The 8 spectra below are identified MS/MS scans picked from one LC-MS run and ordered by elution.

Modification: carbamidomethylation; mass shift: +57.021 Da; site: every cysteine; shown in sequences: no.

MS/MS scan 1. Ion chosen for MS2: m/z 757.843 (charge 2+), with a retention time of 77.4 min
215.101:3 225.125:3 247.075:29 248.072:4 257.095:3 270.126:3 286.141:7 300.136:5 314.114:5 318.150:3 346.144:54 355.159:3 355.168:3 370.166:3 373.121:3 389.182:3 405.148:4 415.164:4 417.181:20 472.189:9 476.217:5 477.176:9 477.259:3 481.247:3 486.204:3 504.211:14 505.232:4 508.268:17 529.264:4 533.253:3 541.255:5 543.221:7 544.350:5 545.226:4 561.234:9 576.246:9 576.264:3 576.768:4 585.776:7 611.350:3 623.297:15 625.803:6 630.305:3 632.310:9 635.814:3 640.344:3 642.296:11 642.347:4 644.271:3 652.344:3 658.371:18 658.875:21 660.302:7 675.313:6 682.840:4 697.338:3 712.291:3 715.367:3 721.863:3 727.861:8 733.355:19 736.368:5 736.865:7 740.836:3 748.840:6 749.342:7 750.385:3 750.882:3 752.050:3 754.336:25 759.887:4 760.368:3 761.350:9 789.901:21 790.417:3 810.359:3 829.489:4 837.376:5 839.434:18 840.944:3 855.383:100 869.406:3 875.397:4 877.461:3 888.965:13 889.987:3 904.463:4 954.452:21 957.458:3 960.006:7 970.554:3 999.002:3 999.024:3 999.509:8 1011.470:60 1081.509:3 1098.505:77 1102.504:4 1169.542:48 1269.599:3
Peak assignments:
y3: 508.27
y4: 623.30
y5: 754.34
y6: 855.38
y7: 954.45
y8: 1011.47
y9: 1098.51
y10: 1169.54
b2: 247.08
b3: 346.14
b4: 417.18
b5: 504.21
b6: 561.23
b7: 660.30
b8: 761.35
y6-H2O: 837.38
y10-H2O 2+: 576.26
y11-H2O 2+: 625.80
b5-H2O: 486.20
b6-H2O: 543.22
b7-H2O: 642.30
a3: 318.15
a5: 476.22
a7: 632.31
a8: 733.36
precursor-H2O 2+: 748.84
internal-DV: 215.10
internal-DVA: 286.14
y10-H2O 2+ isotope: 576.77
precursor-H2O 2+ isotope: 749.34
Likeliest peptide: MDVASGVTMDFWR
Match confidence: confident
Modified residues: none | Elemental formula: C66H99N17O20S2 | Bond coverage: 9 of 12 | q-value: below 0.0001

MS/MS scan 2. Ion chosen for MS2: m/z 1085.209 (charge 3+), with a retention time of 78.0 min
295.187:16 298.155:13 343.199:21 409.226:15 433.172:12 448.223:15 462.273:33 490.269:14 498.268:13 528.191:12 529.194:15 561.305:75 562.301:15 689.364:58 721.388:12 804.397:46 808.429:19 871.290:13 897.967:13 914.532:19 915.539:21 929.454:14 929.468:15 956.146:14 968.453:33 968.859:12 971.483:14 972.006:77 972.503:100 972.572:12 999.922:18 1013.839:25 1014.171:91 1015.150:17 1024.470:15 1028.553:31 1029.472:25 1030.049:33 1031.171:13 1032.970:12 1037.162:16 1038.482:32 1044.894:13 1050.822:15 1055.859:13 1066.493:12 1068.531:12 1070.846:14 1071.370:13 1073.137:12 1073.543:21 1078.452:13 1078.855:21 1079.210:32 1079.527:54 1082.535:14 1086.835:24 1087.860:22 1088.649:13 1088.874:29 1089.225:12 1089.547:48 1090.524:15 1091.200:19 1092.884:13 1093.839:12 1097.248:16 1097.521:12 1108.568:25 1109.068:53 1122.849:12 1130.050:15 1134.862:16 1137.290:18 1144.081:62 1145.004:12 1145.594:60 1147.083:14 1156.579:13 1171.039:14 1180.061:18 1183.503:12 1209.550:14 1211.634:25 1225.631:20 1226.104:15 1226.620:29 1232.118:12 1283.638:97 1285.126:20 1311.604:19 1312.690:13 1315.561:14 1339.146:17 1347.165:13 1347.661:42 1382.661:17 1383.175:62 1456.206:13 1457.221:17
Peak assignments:
y9: 914.53
y18 2+: 972.01
y19 2+: 1028.55
y20 2+: 1108.57
y21 2+: 1144.08
y22 2+: 1225.63
y24 2+: 1347.17
y25 2+: 1382.66
y26 2+: 1456.21
b3: 343.20
b4: 490.27
b5: 561.31
b6: 689.36
b7: 804.40
b9: 1038.48
b11: 1311.60
b19-H2O 2+: 1097.52
a4: 462.27
precursor-H2O 3+: 1079.21
precursor-NH3 3+: 1079.53
internal-TQFA: 448.22
y9 isotope: 915.54
y18 2+ isotope: 972.50
y20 2+ isotope: 1109.07
Likeliest peptide: LTQFAQDYACLPTLGYTHMQPAQLTTVGK
Match confidence: probable
Modified residues: only the fixed ones | Elemental formula: C145H225N37O44S2 | Bond coverage: 10 of 28 | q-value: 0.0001

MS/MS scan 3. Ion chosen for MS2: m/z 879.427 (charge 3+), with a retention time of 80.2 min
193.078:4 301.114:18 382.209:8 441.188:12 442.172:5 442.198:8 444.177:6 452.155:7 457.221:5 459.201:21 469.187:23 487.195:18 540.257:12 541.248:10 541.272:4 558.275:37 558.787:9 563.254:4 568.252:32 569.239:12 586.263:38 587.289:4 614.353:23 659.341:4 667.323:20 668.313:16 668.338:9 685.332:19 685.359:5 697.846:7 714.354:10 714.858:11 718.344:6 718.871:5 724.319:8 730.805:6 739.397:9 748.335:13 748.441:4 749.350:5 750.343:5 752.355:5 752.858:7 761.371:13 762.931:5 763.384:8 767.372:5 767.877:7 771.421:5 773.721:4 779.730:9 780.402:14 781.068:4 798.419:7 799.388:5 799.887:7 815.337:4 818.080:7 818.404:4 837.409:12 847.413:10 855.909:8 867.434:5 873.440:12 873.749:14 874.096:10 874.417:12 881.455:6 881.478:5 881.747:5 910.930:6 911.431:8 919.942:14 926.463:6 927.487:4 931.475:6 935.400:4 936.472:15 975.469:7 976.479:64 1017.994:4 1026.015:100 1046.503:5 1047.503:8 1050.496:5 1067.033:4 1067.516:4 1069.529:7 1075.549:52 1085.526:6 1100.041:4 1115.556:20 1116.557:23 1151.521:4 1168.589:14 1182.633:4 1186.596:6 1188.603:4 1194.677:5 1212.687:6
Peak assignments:
y5: 614.35
y7: 931.48
y9: 1115.56
y9 2+: 558.28
y10: 1186.60
y12 2+: 718.87
y14 2+: 855.91
y15 2+: 919.94
y16 2+: 976.48
y17 2+: 1026.02
y18 2+: 1075.55
y19 2+: 1168.59
b3: 301.11
b4: 487.20
b5: 586.26
b6: 685.33
b7: 798.42
b8: 926.46
b13 2+: 761.37
y15-H2O 2+: 910.93
y15-NH3 2+: 911.43
y18-NH3 2+: 1067.03
b4-H2O: 469.19
b5-H2O: 568.25
b5-NH3: 569.24
b6-H2O: 667.32
b6-NH3: 668.31
b7-H2O: 780.40
b13-H2O 2+: 752.36
b13-NH3 2+: 752.86
a4: 459.20
precursor-NH3 3+: 873.75
internal-GNWV: 457.22
y9 isotope: 1116.56
Likeliest peptide: EGNWVVLQNCHLAPSWMPQLEK
Match confidence: confident
Modified residues: only the fixed ones | Elemental formula: C118H178N32O33S2 | Bond coverage: 11 of 21 | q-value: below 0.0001

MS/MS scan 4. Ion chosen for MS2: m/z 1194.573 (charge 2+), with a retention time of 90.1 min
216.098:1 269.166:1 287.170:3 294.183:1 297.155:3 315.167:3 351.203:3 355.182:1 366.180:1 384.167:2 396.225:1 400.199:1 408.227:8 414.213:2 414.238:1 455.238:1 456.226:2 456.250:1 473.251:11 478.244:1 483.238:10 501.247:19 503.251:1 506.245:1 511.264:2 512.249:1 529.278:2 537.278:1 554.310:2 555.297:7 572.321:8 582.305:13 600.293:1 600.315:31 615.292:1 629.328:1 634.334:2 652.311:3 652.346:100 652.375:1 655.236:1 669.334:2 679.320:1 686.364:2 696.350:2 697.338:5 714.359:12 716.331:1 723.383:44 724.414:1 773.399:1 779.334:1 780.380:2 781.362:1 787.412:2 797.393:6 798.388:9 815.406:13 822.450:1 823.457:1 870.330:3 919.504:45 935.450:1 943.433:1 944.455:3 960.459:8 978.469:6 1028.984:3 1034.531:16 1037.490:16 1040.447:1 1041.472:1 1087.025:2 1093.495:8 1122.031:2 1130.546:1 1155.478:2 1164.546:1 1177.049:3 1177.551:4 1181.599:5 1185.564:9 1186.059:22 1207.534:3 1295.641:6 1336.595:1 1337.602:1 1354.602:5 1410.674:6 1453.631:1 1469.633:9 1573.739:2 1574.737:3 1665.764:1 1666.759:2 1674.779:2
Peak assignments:
y2: 294.18
y3: 351.20
y4: 408.23
y5: 555.30
y6: 652.35
y7: 723.38
y8: 822.45
y9: 919.50
y10: 1034.53
y11: 1181.60
y12: 1295.64
y13: 1410.67
y14: 1573.74
y15: 1674.78
y17 2+: 944.46
y18 2+: 1037.49
y19 2+: 1087.03
y20 2+: 1130.55
b3: 216.10
b4: 315.17
b5: 501.25
b6: 600.32
b7: 714.36
b8: 815.41
b9: 978.47
b10: 1093.50
b11: 1207.53
b12: 1354.60
b13: 1469.63
b15: 1665.76
y17-H2O 2+: 935.45
y18-NH3 2+: 1028.98
y20-NH3 2+: 1122.03
b4-H2O: 297.16
b5-H2O: 483.24
b6-H2O: 582.31
b7-H2O: 696.35
b7-NH3: 697.34
b8-H2O: 797.39
b8-NH3: 798.39
b9-H2O: 960.46
b12-H2O: 1336.60
a4: 287.17
a5: 473.25
a6: 572.32
a7: 686.36
a8: 787.41
precursor-H2O 2+: 1185.56
precursor-NH3 2+: 1186.06
internal-WVN: 400.20
y8 isotope: 823.46
b12-H2O isotope: 1337.60
y14 isotope: 1574.74
b15 isotope: 1666.76
Likeliest peptide: AGSVWVNTYDNFDPVAPFGGFK
Match confidence: confident
Modified residues: none | Elemental formula: C113H154N26O32 | Bond coverage: 19 of 21 | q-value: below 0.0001

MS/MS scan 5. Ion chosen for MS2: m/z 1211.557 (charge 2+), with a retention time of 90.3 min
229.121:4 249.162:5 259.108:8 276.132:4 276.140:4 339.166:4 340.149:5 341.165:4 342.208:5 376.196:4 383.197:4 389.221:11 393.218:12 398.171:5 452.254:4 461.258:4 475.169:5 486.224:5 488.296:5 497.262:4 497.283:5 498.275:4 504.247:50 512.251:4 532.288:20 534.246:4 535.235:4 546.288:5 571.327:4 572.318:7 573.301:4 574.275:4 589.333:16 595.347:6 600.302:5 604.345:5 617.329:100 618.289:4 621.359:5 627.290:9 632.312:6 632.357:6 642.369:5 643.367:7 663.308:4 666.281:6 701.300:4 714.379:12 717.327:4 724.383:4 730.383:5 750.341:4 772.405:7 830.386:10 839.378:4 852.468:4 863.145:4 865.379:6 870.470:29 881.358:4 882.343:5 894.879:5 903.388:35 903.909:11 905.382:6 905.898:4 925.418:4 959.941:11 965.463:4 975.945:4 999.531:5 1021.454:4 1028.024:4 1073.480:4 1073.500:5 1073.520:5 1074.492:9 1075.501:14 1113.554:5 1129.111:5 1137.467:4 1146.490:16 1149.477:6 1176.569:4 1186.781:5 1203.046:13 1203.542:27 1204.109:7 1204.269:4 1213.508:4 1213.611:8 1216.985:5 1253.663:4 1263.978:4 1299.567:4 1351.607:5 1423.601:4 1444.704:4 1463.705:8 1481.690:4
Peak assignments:
y5: 627.29
y10: 1146.49
y12: 1423.60
y16 2+: 903.39
y17 2+: 959.94
b2: 276.13
b3: 389.22
b4: 504.25
b5: 617.33
b6: 714.38
b8: 870.47
b9: 999.53
b10: 1113.55
y16-NH3 2+: 894.88
b2-NH3: 259.11
b5-NH3: 600.30
b8-H2O: 852.47
b13-NH3: 1463.71
a5: 589.33
precursor-NH3 2+: 1203.05
precursor-NH3 2+ isotope: 1203.54
Likeliest peptide: FQIDLPGVENYGFEGESSFMR
Match confidence: confident
Modified residues: none | Elemental formula: C109H156N26O35S | Bond coverage: 10 of 20 | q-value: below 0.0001

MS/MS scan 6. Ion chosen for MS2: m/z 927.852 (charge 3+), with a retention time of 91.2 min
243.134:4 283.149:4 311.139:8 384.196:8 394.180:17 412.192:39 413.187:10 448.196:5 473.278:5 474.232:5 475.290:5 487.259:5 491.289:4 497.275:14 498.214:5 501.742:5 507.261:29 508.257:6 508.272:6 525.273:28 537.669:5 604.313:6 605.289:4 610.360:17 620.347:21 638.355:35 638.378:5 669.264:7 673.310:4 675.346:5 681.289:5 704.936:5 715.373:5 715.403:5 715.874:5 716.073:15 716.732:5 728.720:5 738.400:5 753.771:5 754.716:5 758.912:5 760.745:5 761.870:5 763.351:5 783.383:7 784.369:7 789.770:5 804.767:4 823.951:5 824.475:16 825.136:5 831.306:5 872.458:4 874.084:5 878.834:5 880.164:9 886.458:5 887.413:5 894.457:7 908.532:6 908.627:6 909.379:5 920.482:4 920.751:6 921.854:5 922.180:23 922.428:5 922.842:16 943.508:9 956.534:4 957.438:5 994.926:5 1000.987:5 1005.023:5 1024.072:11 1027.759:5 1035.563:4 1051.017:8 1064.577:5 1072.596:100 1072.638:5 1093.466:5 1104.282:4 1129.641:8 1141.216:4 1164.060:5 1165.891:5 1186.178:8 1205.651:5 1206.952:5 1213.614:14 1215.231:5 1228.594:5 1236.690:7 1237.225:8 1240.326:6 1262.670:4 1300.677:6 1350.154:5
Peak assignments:
y18 2+: 1024.07
y19 2+: 1072.60
y22 3+: 824.48
b2: 311.14
b3: 412.19
b4: 525.27
b5: 638.36
b7: 872.46
b3-H2O: 394.18
b4-H2O: 507.26
b5-H2O: 620.35
a3: 384.20
a4: 497.28
a5: 610.36
precursor-H2O 3+: 921.85
precursor-NH3 3+: 922.18
internal-YTLI: 491.29
Likeliest peptide: FYTLIPHDFGLARPPLLDNVELIK
Match confidence: probable
Modified residues: none | Elemental formula: C133H205N31O34 | Bond coverage: 6 of 23 | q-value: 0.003

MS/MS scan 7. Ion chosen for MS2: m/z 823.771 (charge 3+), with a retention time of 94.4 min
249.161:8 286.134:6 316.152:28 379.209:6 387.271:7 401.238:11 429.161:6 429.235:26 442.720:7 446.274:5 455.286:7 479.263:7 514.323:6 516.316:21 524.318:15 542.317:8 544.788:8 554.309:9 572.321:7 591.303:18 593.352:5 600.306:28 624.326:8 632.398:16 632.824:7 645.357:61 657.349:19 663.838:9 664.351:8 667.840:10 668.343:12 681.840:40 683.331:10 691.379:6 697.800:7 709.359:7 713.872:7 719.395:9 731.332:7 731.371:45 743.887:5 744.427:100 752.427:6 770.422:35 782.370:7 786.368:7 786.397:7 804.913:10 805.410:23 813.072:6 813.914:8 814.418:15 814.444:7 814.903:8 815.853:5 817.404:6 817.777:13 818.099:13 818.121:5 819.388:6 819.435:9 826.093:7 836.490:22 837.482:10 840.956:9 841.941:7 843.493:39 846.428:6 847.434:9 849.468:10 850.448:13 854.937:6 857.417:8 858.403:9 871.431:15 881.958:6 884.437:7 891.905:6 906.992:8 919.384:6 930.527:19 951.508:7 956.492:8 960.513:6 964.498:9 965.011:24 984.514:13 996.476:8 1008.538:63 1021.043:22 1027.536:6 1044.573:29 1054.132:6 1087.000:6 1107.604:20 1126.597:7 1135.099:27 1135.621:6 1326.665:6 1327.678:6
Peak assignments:
y10 2+: 572.32
y14 2+: 786.40
y15 2+: 850.45
y16 2+: 906.99
y17 2+: 964.50
y18 2+: 1021.04
y20 2+: 1135.10
b3: 316.15
b4: 429.24
b5: 542.32
b6: 657.35
b7: 770.42
b12: 1326.67
b12 2+: 663.84
y5-NH3: 600.31
y15-NH3 2+: 841.94
y20-NH3 2+: 1126.60
b7-H2O: 752.43
a4: 401.24
precursor-H2O 3+: 817.78
precursor-NH3 3+: 818.10
b12 isotope: 1327.68
Likeliest peptide: SIDLLDLKPDTDINSIVEEIVK
Match confidence: probable
Modified residues: none | Elemental formula: C109H185N25O39 | Bond coverage: 8 of 21 | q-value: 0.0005 | Protein: Dynein assembly factor with WD repeat domains 1 (JYZ213_LOCUS1471, A0A813R2M3) | Protein positions: 29-50

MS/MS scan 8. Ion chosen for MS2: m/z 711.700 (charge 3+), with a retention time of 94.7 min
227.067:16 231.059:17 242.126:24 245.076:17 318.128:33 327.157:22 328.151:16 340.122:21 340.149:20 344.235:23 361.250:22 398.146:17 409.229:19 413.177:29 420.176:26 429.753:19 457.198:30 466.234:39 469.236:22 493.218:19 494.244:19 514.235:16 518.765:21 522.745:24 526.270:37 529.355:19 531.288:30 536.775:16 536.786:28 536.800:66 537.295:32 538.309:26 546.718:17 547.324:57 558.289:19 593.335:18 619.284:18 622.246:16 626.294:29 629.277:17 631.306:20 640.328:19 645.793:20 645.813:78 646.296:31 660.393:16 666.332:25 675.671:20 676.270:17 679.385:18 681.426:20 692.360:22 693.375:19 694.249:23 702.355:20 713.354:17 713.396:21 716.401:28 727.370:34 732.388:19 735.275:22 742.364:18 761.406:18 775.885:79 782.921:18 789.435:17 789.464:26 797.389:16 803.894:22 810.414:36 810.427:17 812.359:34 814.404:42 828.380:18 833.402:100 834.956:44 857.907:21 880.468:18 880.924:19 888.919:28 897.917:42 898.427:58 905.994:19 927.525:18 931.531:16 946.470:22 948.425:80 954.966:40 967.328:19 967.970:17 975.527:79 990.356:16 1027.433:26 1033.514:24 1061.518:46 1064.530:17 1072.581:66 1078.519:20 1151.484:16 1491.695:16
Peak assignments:
y3: 361.25
y4: 547.32
y6: 789.46
y7: 975.53
y8: 1072.58
y8 2+: 536.80
y9 2+: 593.34
y13 2+: 834.96
b2: 318.13
b7: 948.43
b8: 1061.52
b8-NH3 2+: 522.75
a8: 1033.51
internal-EIPW: 526.27
Likeliest peptide: WMFKPEEIPWEIWTIK
Match confidence: confident
Modified residues: none | Elemental formula: C106H149N21O24S | Bond coverage: 8 of 15 | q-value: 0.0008

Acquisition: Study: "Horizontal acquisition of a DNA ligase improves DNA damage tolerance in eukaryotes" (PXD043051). organism=Adineta vaga. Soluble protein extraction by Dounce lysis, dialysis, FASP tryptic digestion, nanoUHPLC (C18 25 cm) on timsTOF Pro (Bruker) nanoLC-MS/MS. The sample: material: whole animal soluble protein extract. Digested with trypsin. MS used: timsTOF Pro.